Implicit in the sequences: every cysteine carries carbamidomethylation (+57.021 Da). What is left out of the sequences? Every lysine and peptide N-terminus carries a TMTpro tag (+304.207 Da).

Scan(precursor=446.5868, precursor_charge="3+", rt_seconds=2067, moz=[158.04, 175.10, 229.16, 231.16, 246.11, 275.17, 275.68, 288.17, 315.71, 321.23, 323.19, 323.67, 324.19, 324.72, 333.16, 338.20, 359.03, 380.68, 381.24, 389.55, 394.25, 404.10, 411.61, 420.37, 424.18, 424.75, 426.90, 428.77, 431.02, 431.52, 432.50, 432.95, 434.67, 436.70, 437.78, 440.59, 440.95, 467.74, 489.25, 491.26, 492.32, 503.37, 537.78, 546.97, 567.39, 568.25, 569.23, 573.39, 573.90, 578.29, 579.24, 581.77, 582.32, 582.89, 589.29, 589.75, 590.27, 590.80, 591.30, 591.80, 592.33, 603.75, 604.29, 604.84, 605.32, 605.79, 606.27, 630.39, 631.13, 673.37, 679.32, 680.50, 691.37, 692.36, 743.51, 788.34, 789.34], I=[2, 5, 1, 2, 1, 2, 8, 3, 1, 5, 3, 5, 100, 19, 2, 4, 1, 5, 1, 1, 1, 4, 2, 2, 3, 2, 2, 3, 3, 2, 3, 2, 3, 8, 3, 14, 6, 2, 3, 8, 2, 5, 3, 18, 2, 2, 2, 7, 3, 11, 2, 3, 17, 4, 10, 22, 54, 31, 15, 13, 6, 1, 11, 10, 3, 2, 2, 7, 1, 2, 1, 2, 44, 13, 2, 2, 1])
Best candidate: RADLSSASAR, 0.99
Modifications: only the fixed ones | Formula: C48[13C]7H97N17[15N]2O19 | Matched intensity: 43% | Bonds covered: 7 of 9 | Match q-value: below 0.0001 | Protein match: VCBS repeat-containing protein (KY5_8032c, A0A291QMH7) | Residues: 153-162 | Protein's organism: Streptomyces formicae | Precursor neutral mass: 1336.739 Da | Order not shown by the fragments: R1-D3
Explained peaks: 175.10 = y1, 333.16 = y3, 491.26 = y5, 578.29 = y6, 691.37 = y7, 324.19 = b3(2+), 467.74 = b6(2+), 503.37 = b7(2+), 546.97 = b8(2+), 582.32 = b9(2+), 630.39 = b3-17, 440.59 = parent-18(3+), 492.32 = y5 M+1, 579.24 = y6 M+1, 692.36 = y7 M+1

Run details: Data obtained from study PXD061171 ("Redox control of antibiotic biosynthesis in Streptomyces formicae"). Sample: Streptomyces formicae. Experimental condition: material: whole-cell biomass; medium: SFM agar; time: 5 days growth. The digesting enzyme was trypsin. Measured on Orbitrap Eclipse (CID). Fragments were measured at unit resolution, so match them within 0.5 m/z.